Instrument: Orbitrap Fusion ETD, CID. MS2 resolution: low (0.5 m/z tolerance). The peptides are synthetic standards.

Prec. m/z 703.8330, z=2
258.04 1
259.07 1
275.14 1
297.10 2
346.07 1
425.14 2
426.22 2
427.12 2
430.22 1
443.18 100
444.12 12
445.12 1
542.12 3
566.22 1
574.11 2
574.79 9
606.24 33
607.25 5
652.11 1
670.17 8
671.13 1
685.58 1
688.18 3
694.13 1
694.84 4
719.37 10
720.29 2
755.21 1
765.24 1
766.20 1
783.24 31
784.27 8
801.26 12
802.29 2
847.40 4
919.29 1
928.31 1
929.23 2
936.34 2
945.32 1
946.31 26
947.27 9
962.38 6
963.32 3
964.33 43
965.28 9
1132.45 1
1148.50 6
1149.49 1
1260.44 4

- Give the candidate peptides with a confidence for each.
    EEWDQLYPAQK (confidence 99%)

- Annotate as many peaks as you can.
  275.14  y(2)
425.14  y(4)-18
443.18  y(4)
444.12  y(4) M+1
542.12  b(4)-18
574.79  y(9)^2
606.24  y(5)
607.25  y(5) M+1
670.17  b(5)-18
688.18  b(5)
694.84  precursor-18^2
719.37  y(6)
720.29  y(6) M+1
783.24  b(6)-18
801.26  b(6)
802.29  b(6) M+1
847.40  y(7)
946.31  b(7)-18
962.38  y(8)
963.32  y(8) M+1
964.33  b(7)
965.28  b(7) M+1
1132.45  b(9)
1148.50  y(9)
1149.49  y(9) M+1
1260.44  b(10)

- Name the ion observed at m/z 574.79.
  At m/z 574.79 the ion is y(9)^2, which denotes the last 9 residues (WDQLYPAQK), charge 2+.

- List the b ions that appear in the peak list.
  b5, b6, b7, b9 and b10.